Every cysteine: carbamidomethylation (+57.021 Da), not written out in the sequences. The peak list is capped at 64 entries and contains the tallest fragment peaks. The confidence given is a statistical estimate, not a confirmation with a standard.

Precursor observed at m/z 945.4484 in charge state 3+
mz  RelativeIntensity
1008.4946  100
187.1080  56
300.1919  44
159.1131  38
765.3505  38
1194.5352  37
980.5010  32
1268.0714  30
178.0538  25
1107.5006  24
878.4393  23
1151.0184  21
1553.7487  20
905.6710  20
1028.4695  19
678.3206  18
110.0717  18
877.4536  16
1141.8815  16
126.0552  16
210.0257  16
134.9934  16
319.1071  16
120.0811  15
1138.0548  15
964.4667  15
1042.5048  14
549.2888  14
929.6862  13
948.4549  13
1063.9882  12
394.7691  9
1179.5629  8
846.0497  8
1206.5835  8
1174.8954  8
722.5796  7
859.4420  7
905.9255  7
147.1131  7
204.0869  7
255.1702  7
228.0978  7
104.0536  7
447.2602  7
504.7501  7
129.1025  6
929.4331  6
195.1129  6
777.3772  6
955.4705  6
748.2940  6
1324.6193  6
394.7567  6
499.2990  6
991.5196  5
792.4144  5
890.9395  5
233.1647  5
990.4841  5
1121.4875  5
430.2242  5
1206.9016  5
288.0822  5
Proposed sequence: SVIFSSSACDQVSTSVHSYSGVSSLDK (0.99)
Formula: C119H188N32O46S | Error: +5.6 ppm | Intensity explained: 46% | Backbone bonds with an ion: 16 of 26 | From protein: Transcription regulator protein BACH2 (BACH2, Q9BYV9) | Neutral mass: 2833.323 Da
Marked peaks: 187.1080 [b2]; 300.1919 [b3]; 159.1131 [a2]; 1194.5352 [y23(2+)]; 1268.0714 [y24(2+)]; 1107.5006 [y21(2+)]; 1151.0184 [y22(2+)]; 1553.7487 [y15]; 1028.4695 [y19(2+)]; 110.0717 [H immonium]; 319.1071 [SAC internal]; 120.0811 [F immonium]; 1042.5048 [y10]; 549.2888 [y5]; 948.4549 [y18(2+)]; 1063.9882 [y20(2+)]; 1179.5629 [y11]; 147.1131 [y1]; 447.2602 [b4]; 129.1025 [y1-H2O]; 777.3772 [y15(2+)]; 955.4705 [y9]; 1324.6193 [y25(2+)]; 792.4144 [y8]; 890.9395 [y17(2+)]

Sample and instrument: organism=Homo sapiens. The sample: strain: U2OS; material: cells; method: Q Exactive HF. Protease: trypsin. Fragmentation type: HCD.